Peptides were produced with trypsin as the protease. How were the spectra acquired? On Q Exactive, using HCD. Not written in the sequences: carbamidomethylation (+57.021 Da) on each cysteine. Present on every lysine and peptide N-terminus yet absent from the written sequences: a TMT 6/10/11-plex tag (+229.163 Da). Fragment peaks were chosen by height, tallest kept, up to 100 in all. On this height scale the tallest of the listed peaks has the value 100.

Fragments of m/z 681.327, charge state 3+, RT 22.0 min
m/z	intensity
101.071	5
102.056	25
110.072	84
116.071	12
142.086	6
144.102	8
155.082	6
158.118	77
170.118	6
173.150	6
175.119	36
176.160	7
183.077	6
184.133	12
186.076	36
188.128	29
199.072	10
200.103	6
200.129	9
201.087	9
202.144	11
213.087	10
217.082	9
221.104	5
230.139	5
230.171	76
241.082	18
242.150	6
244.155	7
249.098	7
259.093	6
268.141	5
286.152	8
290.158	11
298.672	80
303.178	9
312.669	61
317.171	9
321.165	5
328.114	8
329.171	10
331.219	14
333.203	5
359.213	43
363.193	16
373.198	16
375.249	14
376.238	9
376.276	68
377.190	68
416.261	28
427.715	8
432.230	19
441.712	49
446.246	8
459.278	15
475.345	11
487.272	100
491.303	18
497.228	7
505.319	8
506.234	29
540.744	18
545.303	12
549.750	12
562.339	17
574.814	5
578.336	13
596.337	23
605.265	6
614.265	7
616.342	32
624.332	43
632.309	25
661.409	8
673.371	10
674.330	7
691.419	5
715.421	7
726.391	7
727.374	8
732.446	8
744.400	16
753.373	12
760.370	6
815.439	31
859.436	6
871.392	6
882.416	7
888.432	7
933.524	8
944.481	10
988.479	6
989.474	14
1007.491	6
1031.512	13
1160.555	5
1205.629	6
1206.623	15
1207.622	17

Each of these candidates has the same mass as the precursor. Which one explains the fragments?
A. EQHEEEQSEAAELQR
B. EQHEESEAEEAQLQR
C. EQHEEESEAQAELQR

Select C (EQHEEESEAQAELQR). Matched ions (b and y): 16 for A, 15 for B and 21 for C.

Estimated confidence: confident
Explained peaks: {"Imm-Q": 101.07, "Imm-E": 102.06, "Imm-H": 110.07, "y1": 175.12, "internal EA-H2O": 183.08, "internal ES-H2O": 199.07, "internal AQ": 200.10, "internal EA": 201.09, "internal ES": 217.08, "cleaved tag": 230.17, "internal EE-H2O": 241.08, "internal LQ": 242.15, "internal EE": 259.09, "y2-NH3": 286.15, "y2": 303.18, "b3^2+": 312.67, "a1": 331.22, "b1": 359.21, "b4^2+": 377.19, "y3": 416.26, "b5^2+": 441.71, "a2": 459.28, "b2": 487.27, "b6-H2O^2+": 497.23, "b6^2+": 506.23, "b7-H2O^2+": 540.74, "y4": 545.30, "b7^2+": 549.75, "a3": 596.34, "b8-H2O^2+": 605.27, "b8^2+": 614.27, "y5": 616.34, "b3": 624.33, "y6-H2O": 726.39, "y6-NH3": 727.37, "y6": 744.40, "b4": 753.37, "y7": 815.44, "b5": 882.42, "y8": 944.48, "y9": 1031.51, "y10": 1160.56}